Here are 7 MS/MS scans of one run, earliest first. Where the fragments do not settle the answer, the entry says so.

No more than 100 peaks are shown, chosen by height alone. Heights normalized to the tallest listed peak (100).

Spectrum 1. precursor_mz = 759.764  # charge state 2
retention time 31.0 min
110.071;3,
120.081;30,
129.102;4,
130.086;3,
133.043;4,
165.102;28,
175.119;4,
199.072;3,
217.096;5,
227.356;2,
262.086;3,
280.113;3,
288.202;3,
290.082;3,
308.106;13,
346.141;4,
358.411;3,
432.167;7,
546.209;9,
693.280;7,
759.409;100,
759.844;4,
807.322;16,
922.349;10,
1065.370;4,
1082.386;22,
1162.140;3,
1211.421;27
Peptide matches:
- FC[Carbamidomethyl]EC[Carbamidomethyl]DNFNC[Carbamidomethyl]D[Dehydrated]R	0.90
From protein: Integrin beta-1 (ITGB1, P05556)
Residues: 552-562
Residues the ladder does not order: F1-C2, C9-D10
Assignments:
* 120.081 = immonium F
* 133.043 = immonium C(cam)
* 175.119 = y1
* 262.086 = int C[Carbamidomethyl]E-CO
* 280.113 = a2
* 290.082 = int C[Carbamidomethyl]E
* 308.106 = b2
* 432.167 = y3
* 546.209 = y4
* 693.280 = y5
* 807.322 = y6
* 922.349 = y7
* 1082.386 = y8
* 1211.421 = y9

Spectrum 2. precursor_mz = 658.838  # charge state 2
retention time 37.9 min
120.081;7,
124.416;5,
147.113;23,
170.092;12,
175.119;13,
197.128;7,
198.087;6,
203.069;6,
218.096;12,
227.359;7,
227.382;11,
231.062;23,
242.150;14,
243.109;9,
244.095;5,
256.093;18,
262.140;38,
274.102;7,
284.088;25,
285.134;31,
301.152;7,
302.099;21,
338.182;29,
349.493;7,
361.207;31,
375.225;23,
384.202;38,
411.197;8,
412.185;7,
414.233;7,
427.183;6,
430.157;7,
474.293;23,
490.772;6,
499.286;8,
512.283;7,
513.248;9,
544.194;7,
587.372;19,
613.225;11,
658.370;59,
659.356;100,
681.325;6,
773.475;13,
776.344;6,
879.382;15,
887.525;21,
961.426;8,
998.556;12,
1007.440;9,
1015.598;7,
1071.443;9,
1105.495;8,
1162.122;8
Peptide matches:
- [Formyl]-DSAQNSVIIVDK	0.85
- DS[Formyl]AQNSVIIVDK	0.05
The fragments leave the site open.
From protein: Transferrin receptor protein 1 (TFRC, P02786)
Residues: 194-205
Residues the ladder does not order: D1-S2, S6-V7
Assignments under the best match:
* 147.113 = y1
* 203.069 = a2
* 231.062 = b2
* 243.109 = int QN
* 262.140 = y2
* 274.102 = a3
* 284.088 = b3-H2O
* 301.152 = int NSV
* 302.099 = b3
* 361.207 = y3
* 414.233 = int NSVI
* 430.157 = b4
* 474.293 = y4
* 499.286 = y9-H2O++
* 544.194 = b5
* 587.372 = y5
* 613.225 = b6-H2O
* 773.475 = y7
* 887.525 = y8
* 998.556 = y9-NH3

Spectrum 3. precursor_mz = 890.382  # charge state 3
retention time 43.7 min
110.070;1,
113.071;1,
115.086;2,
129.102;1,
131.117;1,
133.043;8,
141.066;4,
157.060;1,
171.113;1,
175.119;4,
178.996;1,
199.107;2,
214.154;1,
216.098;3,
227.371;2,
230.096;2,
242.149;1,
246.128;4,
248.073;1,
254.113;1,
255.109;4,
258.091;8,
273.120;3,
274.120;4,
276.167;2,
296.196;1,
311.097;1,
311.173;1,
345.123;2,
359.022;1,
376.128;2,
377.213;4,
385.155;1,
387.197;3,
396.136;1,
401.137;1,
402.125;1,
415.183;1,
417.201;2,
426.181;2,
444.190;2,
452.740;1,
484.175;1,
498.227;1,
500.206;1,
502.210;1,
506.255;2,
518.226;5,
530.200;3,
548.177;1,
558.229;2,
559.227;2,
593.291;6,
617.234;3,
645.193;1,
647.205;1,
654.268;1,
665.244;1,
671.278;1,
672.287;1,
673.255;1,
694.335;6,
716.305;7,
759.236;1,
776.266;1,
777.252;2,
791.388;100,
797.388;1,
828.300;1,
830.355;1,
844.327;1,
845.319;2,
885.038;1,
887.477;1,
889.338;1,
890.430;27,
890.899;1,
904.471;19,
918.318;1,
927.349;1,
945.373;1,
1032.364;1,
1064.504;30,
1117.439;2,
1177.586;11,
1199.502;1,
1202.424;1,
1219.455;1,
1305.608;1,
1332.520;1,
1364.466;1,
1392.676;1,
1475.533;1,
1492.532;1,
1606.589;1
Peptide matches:
- GTNPC[Carbamidomethyl]SVNN[Deamidated]GDC[Carbamidomethyl]SQLC[Carbamidomethyl]LPTSETTR	0.95
From protein: Prolow-density lipoprotein receptor-related protein 1 (LRP1, Q07954)
Residues: 1846-1869
Residues the ladder does not order: G1-N3, P4-C5, G10-C12
Assignments:
* 133.043 = immonium C(cam)
* 141.066 = b2-H2O
* 171.113 = int PT-CO
* 175.119 = y1
* 199.107 = int PT
* 214.154 = int QL-CO
* 216.098 = int TN
* 230.096 = int PC[Carbamidomethyl]-CO
* 242.149 = int QL
* 246.128 = int LC[Carbamidomethyl]-CO
* 255.109 = b3-H2O
* 258.091 = int PC[Carbamidomethyl]
* 273.120 = b3
* 274.120 = int LC[Carbamidomethyl]
* 276.167 = y2
* 345.123 = int PC[Carbamidomethyl]S
* 376.128 = int C[Carbamidomethyl]SQ
* 377.213 = y3
* 387.197 = y7-H2O++
* 402.125 = int NN[Deamidated]GD
* 415.183 = int PTSE
* 444.190 = int PC[Carbamidomethyl]SV
* 452.740 = y8++
* 502.210 = a5
* 506.255 = y4
* 530.200 = b5
* 558.229 = int PC[Carbamidomethyl]SVN
* 593.291 = y5
* 617.234 = b6
* 673.255 = int PC[Carbamidomethyl]SVNN[Deamidated]
* 694.335 = y6
* 716.305 = b7
* 791.388 = y7
* 830.355 = b8
* 904.471 = y8
* 927.349 = b9-H2O
* 945.373 = b9
* 1064.504 = y9
* 1177.586 = y10
* 1364.466 = b13
* 1392.676 = y12
* 1475.533 = b14-NH3
* 1492.532 = b14

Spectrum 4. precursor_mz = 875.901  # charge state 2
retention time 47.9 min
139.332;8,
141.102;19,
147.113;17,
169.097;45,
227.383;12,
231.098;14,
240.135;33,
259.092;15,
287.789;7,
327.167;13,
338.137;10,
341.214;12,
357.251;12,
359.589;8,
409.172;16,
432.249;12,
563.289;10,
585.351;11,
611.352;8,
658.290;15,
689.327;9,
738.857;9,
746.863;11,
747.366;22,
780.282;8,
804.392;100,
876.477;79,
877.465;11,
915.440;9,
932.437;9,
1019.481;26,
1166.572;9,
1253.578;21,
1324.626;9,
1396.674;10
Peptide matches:
- EEPAASFSQPGSMGLDK	0.99
From protein: Multiple coagulation factor deficiency protein 2 (MCFD2, Q8NI22)
Residues: 27-43
Residues the ladder does not order: P3-A4, P10-S12, G14-D16
Assignments:
* 141.102 = int PA-CO
* 147.113 = y1
* 169.097 = int PA
* 231.098 = a2
* 240.135 = int PAA
* 259.092 = b2
* 327.167 = int PAAS
* 338.137 = b3-H2O
* 409.172 = b4-H2O
* 432.249 = y4
* 563.289 = y5
* 689.327 = y7-H2O
* 746.863 = y15++
* 804.392 = y8
* 915.440 = y9-NH3
* 932.437 = y9
* 1019.481 = y10
* 1166.572 = y11
* 1253.578 = y12
* 1324.626 = y13

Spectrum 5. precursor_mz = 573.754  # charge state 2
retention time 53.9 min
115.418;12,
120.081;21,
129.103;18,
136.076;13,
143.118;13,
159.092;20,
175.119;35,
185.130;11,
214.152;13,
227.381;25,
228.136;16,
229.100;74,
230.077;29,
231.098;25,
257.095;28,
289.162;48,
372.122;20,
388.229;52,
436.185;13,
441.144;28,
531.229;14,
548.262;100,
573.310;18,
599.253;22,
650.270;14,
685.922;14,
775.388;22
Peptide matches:
- C[Pyro-carbamidomethyl]LDNLC[Carbamidomethyl]VNR	0.75
- another sequence or form	0.25
Assignments:
* 175.119 = y1
* 228.136 = int NL
* 229.100 = a2
* 230.077 = int DN
* 257.095 = b2
* 289.162 = y2
* 372.122 = b3
* 388.229 = y3
* 531.229 = y4-NH3
* 548.262 = y4
* 599.253 = b5
* 775.388 = y6

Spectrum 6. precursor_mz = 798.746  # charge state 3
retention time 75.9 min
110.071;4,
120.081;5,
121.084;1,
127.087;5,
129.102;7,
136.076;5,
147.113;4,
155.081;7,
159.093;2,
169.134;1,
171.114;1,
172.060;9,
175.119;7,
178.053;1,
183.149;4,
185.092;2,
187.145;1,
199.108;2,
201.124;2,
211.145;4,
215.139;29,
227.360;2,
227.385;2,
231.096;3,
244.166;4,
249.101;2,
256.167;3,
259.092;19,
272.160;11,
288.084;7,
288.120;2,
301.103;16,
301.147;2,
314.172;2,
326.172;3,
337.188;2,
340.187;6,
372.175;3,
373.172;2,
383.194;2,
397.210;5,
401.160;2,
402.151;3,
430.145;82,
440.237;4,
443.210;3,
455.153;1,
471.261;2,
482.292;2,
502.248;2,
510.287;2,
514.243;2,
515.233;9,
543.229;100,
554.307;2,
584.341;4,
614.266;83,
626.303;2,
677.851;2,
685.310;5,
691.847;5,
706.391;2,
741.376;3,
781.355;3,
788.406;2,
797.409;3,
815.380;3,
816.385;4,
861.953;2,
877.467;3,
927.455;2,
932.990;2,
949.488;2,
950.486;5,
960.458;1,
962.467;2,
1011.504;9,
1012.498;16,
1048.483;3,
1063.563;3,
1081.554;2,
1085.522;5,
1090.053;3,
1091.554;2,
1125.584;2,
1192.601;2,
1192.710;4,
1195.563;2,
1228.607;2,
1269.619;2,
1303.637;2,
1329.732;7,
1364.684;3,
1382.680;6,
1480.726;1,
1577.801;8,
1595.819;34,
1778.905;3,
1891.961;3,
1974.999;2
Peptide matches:
- KEERPTADSAPSLPLEGITEGPV as its M+1 isotope	0.90
From protein: Phospholipid phosphatase 4 (PLPP4, Q5VZY2)
Residues: 249-271
Residues the ladder does not order: K1-T6, A7-D8, S9-A10, P11-S12, P14-G17, T19-E20, P22-V23
Assignments:
* 185.092 = b3-H2O++
* 215.139 = y2
* 272.160 = y3
* 383.194 = y4-H2O
* 502.248 = y5
* 626.303 = b12-H2O++
* 691.847 = b13++
* 741.376 = b6
* 788.406 = b15-NH3++
* 927.455 = b8
* 1081.554 = b21-NH3++
* 1085.522 = b10
* 1090.053 = b21++
* 1269.619 = b12
* 1364.684 = b13-H2O
* 1382.680 = b13
* 1778.905 = b17
* 1891.961 = b18
* 1974.999 = b19-H2O

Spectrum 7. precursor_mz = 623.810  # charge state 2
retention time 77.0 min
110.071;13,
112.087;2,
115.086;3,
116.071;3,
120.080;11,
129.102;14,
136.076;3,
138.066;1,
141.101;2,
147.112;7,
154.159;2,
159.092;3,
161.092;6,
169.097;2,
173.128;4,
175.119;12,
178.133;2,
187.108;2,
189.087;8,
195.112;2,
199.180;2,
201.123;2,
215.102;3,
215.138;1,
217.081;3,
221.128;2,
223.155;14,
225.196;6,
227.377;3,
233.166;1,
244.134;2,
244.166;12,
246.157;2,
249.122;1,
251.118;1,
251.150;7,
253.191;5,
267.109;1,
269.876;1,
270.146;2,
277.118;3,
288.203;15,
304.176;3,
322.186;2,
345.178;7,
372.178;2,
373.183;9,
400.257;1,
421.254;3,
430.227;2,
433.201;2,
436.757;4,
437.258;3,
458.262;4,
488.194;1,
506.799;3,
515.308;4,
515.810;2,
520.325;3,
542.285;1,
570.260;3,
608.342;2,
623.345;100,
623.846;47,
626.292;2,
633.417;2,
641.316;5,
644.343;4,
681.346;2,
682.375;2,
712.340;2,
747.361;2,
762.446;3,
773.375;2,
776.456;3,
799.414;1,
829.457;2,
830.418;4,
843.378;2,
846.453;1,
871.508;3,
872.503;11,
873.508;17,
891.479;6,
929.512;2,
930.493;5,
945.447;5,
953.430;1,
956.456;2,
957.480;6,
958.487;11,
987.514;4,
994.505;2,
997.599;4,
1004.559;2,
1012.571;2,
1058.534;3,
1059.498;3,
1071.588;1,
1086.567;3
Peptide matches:
- TSLDWWITD[Dehydrated]K	0.30
- TSLDWWIT[Dehydrated]DK	0.05
- another sequence or form	0.65
The fragments leave the site open.
Assignments under the best match:
* 129.102 = y1-H2O
* 147.112 = y1
* 159.092 = immonium W
* 161.092 = a2
* 189.087 = b2
* 345.178 = y3
* 458.262 = y4
* 644.343 = y5
* 830.418 = y6
* 945.447 = y7
* 1058.534 = y8

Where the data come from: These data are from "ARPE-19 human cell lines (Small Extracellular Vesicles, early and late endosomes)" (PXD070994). Organism: Homo sapiens. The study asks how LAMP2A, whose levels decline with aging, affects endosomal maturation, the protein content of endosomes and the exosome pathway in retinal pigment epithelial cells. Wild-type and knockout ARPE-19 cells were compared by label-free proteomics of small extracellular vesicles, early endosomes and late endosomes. Proteins were cut into peptides with trypsin. Mass spectrometer used: Q Exactive HF.